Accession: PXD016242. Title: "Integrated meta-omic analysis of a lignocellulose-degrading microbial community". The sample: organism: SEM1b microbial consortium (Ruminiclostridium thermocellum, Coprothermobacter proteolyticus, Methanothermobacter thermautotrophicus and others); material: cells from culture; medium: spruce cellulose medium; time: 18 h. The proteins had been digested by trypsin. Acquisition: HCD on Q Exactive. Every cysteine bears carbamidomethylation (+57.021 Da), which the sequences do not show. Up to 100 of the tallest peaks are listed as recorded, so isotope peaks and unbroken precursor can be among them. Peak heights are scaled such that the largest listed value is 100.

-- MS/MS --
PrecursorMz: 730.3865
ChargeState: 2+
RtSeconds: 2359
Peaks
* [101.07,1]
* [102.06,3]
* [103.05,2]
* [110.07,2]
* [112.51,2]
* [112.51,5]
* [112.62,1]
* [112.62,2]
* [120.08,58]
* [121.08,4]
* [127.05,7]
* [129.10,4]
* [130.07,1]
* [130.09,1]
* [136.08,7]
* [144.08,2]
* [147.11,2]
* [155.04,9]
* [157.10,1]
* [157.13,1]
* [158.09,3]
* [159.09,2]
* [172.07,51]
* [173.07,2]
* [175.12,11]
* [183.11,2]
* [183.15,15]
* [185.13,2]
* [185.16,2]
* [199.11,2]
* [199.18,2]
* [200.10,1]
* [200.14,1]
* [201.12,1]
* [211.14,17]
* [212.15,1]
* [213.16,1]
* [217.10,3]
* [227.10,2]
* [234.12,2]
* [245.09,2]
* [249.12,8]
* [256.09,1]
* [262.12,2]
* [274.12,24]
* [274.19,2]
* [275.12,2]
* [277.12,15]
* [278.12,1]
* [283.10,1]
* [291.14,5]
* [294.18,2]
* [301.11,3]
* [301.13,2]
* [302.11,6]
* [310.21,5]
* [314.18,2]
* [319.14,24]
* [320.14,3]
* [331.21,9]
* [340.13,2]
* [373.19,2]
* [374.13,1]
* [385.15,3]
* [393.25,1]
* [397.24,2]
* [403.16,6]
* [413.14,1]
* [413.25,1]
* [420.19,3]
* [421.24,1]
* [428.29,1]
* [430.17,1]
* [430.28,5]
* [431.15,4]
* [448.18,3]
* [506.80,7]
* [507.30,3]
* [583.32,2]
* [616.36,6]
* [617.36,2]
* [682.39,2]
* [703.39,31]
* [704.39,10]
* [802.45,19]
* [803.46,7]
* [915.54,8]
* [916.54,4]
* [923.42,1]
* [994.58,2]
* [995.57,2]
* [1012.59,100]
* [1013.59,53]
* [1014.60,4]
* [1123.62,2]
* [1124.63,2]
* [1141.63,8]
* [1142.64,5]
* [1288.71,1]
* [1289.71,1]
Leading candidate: GNFEPLVSWVGVR
Chance of being right: 99%
PTMs: none
Formula: C68H102N18O18
Calculated mass: 1458.7619 Da
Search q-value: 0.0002
Protein's organism: Coprothermobacter proteolyticus
Neutral mass: 1458.758 Da
Residues whose order the peaks leave open: G1-N2
Ion assignments: Imm-E 102.06 | Imm-F 120.08 | Imm-F iso1 121.08 | internal-VG-CO 129.10 | a2 144.08 | b2-NH3 155.04 | internal-VG 157.10 | y1-NH3 158.09 | Imm-W 159.09 | b2 172.07 | b2 iso1 173.07 | y1 175.12 | internal-PL-CO 183.15 | internal-LV-CO 185.16 | internal-EP-CO 199.11 | internal-PL 211.14 | internal-PL iso1 212.15 | internal-LV 213.16 | internal-EP 227.10 | internal-NF-CO 234.12 | internal-FE-CO 249.12 | internal-NF 262.12 | internal-SW 274.12 | y2 274.19 | internal-SW iso1 275.12 | internal-FE 277.12 | internal-FE iso1 278.12 | a3 291.14 | b3-H2O 301.13 | b3-NH3 302.11 | internal-PLV 310.21 | y3-NH3 314.18 | b3 319.14 | b3 iso1 320.14 | y3 331.21 | internal-VSW 373.19 | internal-PLVS 397.24 | y4-NH3 413.25 | a4 420.19 | b4-H2O 430.17 | y4 430.28 | b4-NH3 431.15 | b4 448.18 | y9^2 506.80 | y9^2 iso1 507.30 | internal-PLVSW 583.32 | y5 616.36 | y5 iso1 617.36 | internal-PLVSWV 682.39 | y6 703.39 | y6 iso1 704.39 | y7 802.45 | y7 iso1 803.46 | y8 915.54 | y8 iso1 916.54 | y9-H2O 994.58 | y9-NH3 995.57 | y9 1012.59 | y9 iso1 1013.59 | y9 iso2 1014.60 | y10-H2O 1123.62 | y10-H2O iso1 1124.63 | y10 1141.63 | y10 iso1 1142.64 | y11 1288.71 | y11 iso1 1289.71